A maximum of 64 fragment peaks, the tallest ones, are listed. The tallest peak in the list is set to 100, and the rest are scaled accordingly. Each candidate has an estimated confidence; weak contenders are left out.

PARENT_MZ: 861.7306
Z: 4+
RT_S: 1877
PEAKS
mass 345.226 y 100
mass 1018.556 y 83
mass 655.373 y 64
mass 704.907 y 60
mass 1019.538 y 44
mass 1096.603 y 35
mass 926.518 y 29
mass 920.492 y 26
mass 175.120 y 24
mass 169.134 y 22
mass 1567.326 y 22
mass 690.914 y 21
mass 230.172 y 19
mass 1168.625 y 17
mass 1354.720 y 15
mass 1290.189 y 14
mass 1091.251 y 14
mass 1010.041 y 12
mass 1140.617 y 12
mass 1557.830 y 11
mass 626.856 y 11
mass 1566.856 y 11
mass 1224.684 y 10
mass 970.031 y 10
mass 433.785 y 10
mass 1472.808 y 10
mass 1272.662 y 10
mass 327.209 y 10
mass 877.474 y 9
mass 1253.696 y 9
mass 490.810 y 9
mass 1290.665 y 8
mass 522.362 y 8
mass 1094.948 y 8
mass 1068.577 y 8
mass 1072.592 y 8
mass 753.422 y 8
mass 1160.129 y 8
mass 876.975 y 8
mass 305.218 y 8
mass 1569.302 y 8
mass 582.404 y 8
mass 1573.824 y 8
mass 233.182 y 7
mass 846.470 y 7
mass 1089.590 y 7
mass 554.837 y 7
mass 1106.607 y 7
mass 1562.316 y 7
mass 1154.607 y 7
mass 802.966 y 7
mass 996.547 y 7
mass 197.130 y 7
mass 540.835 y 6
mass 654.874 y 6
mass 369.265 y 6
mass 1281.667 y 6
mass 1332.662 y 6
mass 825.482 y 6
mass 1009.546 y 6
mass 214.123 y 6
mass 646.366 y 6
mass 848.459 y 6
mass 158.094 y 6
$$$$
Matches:
1. [TMTpro]-K[TMTpro]ENQGSGVPVSGPNLSTTRPIQQDLGR	almost certain
Modifications: a TMTpro tag on the N-terminus and a TMTpro tag on K1 | Calculated mass: 3442.8778 Da | Matched intensity: 64% | Bond coverage: 14 of 26 | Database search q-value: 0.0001 | From protein: Voltage-dependent P/Q-type calcium channel subunit alpha-1A (Cacna1a, P97445) | Residues: 988-1014 | Taxon: Mus musculus | Residues whose order the peaks leave open: G5-S6, P13-R19, P20-D24, L25-G26
Peak identities: y1 (175.120), y3 (345.226), y8 (926.518), y15++ (848.459), y16++ (876.975), y17++ (920.492), y18++ (970.031), y19++ (1018.556), y21++ (1096.603), y23++ (1168.625), b1++ (369.265), b2++ (433.785), b3++ (490.810), b4++ (554.837), b6++ (626.856), b7++ (655.373), b8++ (704.907), b9++ (753.422), b10++ (802.966), b11++ (846.470), y1-NH3 (158.094), y12-NH3 (1354.720), y19-H2O++ (1009.546), y19-NH3++ (1010.041), y23-NH3++ (1160.129), b7-H2O++ (646.366), internal-VP-CO (169.134), internal-VP (197.130), whole tag (305.218), y16++ isotope (877.474)

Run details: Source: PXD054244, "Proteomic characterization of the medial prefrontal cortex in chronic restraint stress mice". Material from Mus musculus was analysed. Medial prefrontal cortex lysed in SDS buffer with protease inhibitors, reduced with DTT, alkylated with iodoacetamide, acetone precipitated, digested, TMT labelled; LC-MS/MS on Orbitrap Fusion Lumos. Conditions of this sample: material: medial prefrontal cortex. Digestion enzyme: trypsin. Measured on Orbitrap Fusion Lumos.